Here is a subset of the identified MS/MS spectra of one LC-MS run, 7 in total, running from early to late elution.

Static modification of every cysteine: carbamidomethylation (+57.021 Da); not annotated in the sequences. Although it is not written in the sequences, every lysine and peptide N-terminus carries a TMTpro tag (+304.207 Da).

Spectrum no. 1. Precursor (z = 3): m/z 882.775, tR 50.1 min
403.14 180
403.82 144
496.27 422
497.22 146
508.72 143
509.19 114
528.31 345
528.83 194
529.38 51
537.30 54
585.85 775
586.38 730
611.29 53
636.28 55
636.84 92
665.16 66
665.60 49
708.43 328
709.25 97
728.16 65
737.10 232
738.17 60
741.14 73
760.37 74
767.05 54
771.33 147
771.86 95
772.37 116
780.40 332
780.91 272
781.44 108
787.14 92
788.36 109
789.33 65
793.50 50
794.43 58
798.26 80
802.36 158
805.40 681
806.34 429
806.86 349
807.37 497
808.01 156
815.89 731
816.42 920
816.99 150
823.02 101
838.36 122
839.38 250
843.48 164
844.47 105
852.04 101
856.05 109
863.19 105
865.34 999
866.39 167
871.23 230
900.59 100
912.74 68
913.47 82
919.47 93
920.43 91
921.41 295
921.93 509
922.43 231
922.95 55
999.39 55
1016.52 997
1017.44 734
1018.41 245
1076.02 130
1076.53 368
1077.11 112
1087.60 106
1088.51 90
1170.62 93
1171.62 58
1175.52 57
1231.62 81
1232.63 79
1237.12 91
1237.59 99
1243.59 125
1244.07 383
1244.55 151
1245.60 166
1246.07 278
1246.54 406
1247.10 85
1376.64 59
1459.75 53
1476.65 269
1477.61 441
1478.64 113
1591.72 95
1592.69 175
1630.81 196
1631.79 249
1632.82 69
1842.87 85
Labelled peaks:
y4	496.27
y4 isotope	497.22
y9 2+	508.72
b7 2+	528.31
b8 2+	585.85
y5	611.29
b9 2+	636.84
b10 2+	665.16
y6 or b11 2+	708.43
b12 2+	737.10
b13 2+	780.40
y7-NH3	788.36
y7-NH3 isotope	789.33
y7	805.40
y7 isotope	806.34
b14 2+	816.42
b5	843.48
b5 isotope	844.47
y8	919.47
b16 2+	921.93
y9-NH3	999.39
y9	1016.52
y9 isotope	1017.44
b19 2+	1076.53
y10	1087.60
y10 isotope	1088.51
b8	1170.62
b8 isotope	1171.62
y12	1231.62
y12 isotope	1232.63
y15-NH3	1459.75
y15	1476.65
y16	1591.72
b14	1630.81
Peptide: RPLTAPDDTGSGSAPNPPDSAYR
Probability: 0.99

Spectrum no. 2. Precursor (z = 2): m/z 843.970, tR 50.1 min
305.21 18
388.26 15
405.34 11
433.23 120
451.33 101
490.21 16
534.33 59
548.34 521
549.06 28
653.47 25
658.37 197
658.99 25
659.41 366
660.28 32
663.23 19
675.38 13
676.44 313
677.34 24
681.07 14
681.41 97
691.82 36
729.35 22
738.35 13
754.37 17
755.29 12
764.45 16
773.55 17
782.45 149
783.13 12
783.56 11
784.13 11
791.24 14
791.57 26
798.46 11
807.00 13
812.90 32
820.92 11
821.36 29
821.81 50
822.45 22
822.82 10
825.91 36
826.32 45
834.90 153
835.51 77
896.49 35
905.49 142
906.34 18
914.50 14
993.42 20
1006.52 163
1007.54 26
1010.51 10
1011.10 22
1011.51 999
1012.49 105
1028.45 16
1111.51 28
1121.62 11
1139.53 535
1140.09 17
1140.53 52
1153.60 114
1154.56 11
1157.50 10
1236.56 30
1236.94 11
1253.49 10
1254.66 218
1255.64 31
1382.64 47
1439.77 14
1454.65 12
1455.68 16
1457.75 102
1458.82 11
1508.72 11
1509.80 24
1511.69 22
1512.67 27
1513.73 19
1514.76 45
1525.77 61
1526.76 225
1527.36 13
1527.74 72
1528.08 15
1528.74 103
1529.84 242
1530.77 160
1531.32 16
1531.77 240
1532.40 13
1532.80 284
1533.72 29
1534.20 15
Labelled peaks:
b1	433.23
y1	451.33
b2	534.33
y2	548.34
a3	653.47
y3-H2O	658.37
y3-NH3	659.41
y3-NH3 isotope	660.28
y3	676.44
y3 isotope	677.34
b3	681.41
b4	782.45
y4	791.57
b5-H2O	821.36
precursor-H2O 2+	834.90
b6	896.49
y6	905.49
y6 isotope	906.34
b7-H2O	993.42
y7	1006.52
y7 isotope	1007.54
b7	1011.51
b7 isotope	1012.49
a8	1111.51
b8	1139.53
y8	1153.60
y8 isotope	1154.56
y9	1254.66
y9 isotope	1255.64
Peptide: QTFTGGDQPK
Probability: 0.99

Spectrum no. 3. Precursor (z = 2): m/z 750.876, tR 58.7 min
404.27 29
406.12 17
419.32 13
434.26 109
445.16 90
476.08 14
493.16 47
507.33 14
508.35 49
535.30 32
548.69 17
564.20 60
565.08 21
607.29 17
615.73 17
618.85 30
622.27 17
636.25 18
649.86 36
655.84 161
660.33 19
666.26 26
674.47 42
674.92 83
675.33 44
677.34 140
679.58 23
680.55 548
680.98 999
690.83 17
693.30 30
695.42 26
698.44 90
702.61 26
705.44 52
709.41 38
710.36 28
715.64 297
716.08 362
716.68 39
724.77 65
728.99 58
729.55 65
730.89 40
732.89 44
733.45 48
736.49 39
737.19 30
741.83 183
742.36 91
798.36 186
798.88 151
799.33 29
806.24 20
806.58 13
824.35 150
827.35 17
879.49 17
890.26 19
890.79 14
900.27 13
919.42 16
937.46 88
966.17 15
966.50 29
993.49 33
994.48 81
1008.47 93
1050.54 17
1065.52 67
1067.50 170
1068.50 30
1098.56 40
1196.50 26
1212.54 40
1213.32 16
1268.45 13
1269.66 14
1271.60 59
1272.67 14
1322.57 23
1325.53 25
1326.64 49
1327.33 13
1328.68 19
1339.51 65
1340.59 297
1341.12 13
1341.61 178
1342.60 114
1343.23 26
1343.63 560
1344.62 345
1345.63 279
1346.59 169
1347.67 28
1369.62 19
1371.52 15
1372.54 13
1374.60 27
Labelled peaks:
b1	434.26
y5	493.16
b2	535.30
y6	564.20
y6 isotope	565.08
y7 or b3-H2O	677.34
b3	695.42
precursor-H2O 2+	741.83
b4	824.35
b5	937.46
y9	966.50
b6	1008.47
b7	1065.52
y10	1067.50
y10 isotope	1068.50
b8	1212.54
b10	1326.64
Peptide: ETCEIAGFGGR
Probability: 0.90

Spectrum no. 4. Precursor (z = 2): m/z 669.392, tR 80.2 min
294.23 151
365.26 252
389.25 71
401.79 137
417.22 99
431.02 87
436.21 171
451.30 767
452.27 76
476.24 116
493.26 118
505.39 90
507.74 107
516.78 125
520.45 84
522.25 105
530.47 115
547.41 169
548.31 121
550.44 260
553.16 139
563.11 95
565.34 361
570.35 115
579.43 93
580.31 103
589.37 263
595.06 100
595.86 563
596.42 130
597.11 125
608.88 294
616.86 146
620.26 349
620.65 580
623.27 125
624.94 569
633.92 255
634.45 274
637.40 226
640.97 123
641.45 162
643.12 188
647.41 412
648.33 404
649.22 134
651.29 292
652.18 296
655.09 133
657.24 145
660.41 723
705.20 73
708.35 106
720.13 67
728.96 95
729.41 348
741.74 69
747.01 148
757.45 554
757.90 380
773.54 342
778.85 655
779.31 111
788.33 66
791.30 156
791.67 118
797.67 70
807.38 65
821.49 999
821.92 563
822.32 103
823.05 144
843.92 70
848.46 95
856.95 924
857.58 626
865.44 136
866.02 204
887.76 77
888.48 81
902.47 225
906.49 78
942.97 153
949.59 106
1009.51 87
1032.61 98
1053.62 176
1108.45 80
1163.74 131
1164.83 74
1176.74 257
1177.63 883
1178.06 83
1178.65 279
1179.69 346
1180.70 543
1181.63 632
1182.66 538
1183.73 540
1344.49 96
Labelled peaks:
y3	389.25
b1	436.21
y5 or b2-H2O	547.41
b2	565.34
y7	773.54
b4	791.30
b5	848.46
y8	902.47
b6	949.59
b7-H2O	1032.61
b8	1163.74
b8 isotope	1164.83
Peptide: MEILGTTLR
Probability: 0.90

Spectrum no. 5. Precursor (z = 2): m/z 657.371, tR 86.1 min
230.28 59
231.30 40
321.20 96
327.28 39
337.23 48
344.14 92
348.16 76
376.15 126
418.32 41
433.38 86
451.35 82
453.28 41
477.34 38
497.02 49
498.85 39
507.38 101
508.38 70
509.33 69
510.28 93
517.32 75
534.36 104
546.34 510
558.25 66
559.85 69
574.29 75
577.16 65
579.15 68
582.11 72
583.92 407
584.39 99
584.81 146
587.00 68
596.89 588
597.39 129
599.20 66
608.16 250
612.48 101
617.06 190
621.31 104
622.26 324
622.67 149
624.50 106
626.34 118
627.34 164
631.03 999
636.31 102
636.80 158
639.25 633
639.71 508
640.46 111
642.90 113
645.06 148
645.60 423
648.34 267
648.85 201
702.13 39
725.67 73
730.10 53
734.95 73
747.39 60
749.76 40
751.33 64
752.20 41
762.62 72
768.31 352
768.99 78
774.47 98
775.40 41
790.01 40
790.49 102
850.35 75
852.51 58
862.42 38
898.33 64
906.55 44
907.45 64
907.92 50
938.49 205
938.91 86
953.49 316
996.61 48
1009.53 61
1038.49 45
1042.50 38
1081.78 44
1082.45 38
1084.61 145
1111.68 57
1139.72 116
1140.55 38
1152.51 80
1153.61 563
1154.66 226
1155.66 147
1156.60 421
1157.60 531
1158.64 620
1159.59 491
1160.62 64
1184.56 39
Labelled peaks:
y2-NH3	344.14
a1	348.16
b1	376.15
b2	433.38
b3	546.34
precursor-H2O 2+	648.34
y5-NH3	751.33
y5	768.31
b5	790.49
y7	938.49
b6	953.49
b7	1139.72
b7 isotope	1140.55
Peptide: AGIPFYWR
Probability: 0.90

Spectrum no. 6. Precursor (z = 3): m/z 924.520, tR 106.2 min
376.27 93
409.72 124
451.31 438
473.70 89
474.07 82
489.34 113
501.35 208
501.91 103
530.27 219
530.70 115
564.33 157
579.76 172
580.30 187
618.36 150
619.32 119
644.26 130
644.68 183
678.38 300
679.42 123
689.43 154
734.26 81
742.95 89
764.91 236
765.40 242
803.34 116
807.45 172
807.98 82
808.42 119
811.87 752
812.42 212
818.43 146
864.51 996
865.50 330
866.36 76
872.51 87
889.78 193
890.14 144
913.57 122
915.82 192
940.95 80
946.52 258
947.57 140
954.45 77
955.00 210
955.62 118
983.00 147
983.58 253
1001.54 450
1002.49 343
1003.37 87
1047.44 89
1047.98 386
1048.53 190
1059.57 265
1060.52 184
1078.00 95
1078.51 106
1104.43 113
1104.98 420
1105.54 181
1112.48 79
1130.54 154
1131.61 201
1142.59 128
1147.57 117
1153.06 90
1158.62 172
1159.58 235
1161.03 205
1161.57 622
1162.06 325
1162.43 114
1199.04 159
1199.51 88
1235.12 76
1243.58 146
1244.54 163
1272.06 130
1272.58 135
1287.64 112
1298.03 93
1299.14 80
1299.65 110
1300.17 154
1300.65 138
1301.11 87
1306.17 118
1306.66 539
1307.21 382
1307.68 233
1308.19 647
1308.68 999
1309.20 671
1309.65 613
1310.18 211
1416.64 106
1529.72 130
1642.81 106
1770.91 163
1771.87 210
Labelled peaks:
b1	376.27
y1	451.31
b2	489.34
y6 2+	501.35
y2	564.33
b3	618.36
b9 2+	644.68
y3	678.38
y3 isotope	679.42
b4	689.43
y10 2+	742.95
b11 2+	765.40
y4	807.45
b12-H2O 2+	812.42
b5	818.43
y5	864.51
y5 isotope	865.50
y13 2+	913.57
b6	946.52
b6 isotope	947.57
b14 2+	955.00
b15 2+	983.00
y6	1001.54
y6 isotope	1002.49
b16 2+	1047.98
b7	1059.57
b7 isotope	1060.52
b17 2+	1104.98
y7-H2O	1112.48
y7	1130.54
y17 2+	1142.59
b8	1158.62
b18 2+	1161.57
y8	1243.58
b9	1287.64
b13	1770.91
b13 isotope	1771.87
Peptide: AIEAEQIVEQLLEHGENIK
Probability: 0.99

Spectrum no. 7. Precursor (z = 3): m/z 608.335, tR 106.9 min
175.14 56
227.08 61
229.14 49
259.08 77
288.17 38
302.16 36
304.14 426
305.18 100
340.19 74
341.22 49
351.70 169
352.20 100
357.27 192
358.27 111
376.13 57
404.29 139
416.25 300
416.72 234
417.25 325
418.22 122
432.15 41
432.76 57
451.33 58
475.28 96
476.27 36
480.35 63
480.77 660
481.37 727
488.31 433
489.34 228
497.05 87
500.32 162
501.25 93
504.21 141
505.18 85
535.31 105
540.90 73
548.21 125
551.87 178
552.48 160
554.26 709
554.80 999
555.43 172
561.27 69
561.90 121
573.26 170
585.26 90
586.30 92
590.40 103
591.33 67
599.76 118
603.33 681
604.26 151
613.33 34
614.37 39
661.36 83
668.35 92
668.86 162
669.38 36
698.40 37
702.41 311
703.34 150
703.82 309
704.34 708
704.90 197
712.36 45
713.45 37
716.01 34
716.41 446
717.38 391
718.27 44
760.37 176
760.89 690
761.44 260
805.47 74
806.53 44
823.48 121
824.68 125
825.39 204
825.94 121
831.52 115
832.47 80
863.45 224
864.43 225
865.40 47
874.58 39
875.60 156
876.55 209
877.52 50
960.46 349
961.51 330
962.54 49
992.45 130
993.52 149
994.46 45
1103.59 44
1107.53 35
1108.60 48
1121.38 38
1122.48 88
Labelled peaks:
y1	175.14
y2	304.14
b1	404.29
b5 2+	416.25
y3	417.25
y3 isotope	418.22
y7 2+	432.15
b2	475.28
b2 isotope	476.27
b6 2+	480.77
y4	488.31
y8 2+	497.05
b7 2+	554.80
y9 2+	561.27
y5-H2O	585.26
b3-NH3 or y5-NH3	586.30
y5 or b3	603.33
b9 2+	668.86
y6-H2O	698.40
b4	702.41
b4 isotope	703.34
b10 2+	704.34
y6	716.41
b11 2+	760.89
b12 2+	825.39
b5	831.52
y7	863.45
b6	960.46
y8	992.45
b7	1107.53
Peptide: VAQVEEFLDALER
Probability: 0.99

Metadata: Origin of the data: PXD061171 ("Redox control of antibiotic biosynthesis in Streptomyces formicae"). The specimen is from Streptomyces formicae. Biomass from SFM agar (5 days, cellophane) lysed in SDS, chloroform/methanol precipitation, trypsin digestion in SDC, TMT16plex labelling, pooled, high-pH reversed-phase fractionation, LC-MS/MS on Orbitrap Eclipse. Protein cleavage by trypsin. Note that the data were acquired on Orbitrap Eclipse with CID fragmentation. Fragment masses are of low resolution, good to about 0.5 m/z.